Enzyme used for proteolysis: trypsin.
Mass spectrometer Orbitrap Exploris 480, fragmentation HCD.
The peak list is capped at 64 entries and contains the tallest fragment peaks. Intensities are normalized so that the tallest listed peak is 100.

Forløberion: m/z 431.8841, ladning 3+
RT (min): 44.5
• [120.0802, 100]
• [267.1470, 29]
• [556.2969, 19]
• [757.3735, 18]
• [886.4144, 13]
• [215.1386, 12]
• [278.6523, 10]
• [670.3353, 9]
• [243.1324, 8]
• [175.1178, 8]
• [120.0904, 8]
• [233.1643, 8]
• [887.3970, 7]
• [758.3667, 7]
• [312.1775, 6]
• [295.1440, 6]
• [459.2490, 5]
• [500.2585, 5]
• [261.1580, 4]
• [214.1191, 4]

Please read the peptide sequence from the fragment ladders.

Precursor neutral mass is 1292.630 Da (m/z 431.8841, charge state 3+).

In the y series, reading runs from the C-terminus and begins at water plus a proton (19.018):
y1 175.1178: +156.1000 = R
y2 312.1775: +137.0597 = H
y3 459.2490: +147.0715 = F
y4 556.2969: +97.0479 = P
y5 670.3353: +114.0384 = N
y6 757.3735: +87.0382 = S
y7 886.4144: +129.0409 = E
Mass difference, last y ion to MH+: 407.22 = an unread stretch

Sequence with mass gaps: <407.22>ESNPFHR.

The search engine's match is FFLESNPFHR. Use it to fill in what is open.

407.22: FFL, 407.221 by calculation
The peptide's calculated mass is 1292.630 Da.

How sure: 99%
Fragment matches: imm. F at 120.0802, a2+ at 267.1470, y4+ at 556.2969, y6+ at 757.3735, y7+ at 886.4144, int. LE-CO at 215.1386, y4++ at 278.6523, y5+ at 670.3353, int. LE at 243.1324, y1+ at 175.1178, int. FL-CO at 233.1643, y2+ at 312.1775, b2+ at 295.1440, y3+ at 459.2490, y8++ at 500.2585, int. FL at 261.1580